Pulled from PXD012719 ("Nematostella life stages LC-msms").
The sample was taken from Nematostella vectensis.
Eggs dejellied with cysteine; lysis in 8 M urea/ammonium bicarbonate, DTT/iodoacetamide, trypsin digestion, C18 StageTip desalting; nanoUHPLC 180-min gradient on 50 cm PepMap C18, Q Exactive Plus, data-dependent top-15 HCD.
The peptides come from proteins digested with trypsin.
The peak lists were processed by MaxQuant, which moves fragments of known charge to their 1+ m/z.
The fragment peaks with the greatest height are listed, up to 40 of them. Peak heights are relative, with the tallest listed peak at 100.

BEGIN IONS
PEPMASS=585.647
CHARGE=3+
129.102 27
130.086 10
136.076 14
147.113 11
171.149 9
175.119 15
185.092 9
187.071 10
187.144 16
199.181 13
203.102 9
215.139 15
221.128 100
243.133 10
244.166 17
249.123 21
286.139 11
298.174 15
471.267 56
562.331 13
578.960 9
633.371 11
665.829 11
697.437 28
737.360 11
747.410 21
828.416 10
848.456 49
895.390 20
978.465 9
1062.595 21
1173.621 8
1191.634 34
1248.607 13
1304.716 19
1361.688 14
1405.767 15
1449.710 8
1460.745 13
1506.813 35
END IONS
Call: TFTTIETITNATSARK
How sure: near certain, 99%
Close rivals: n/a
Modifications: none; Calculated monoisotopic mass: 1753.9210 Da; Share of listed intensity explained: 60%; Protein's organism: Nematostella vectensis; Observed mass: 1753.919 Da; Residues whose order the peaks leave open: T1-F2, T7-I8, T12-R15
Assignments: 129.102 -> y1-H2O; 130.086 -> y1-NH3; 147.113 -> y1; 185.092 -> internal TT-H2O; 187.144 -> internal TI-CO; 203.102 -> internal TT; 215.139 -> internal TI; 221.128 -> a2; 243.133 -> internal IE; 249.123 -> b2; 562.331 -> y5; 633.371 -> y6; 747.410 -> y7; 848.456 -> y8; 1062.595 -> y10; 1173.621 -> y11-H2O; 1191.634 -> y11; 1304.716 -> y12; 1405.767 -> y13; 1506.813 -> y14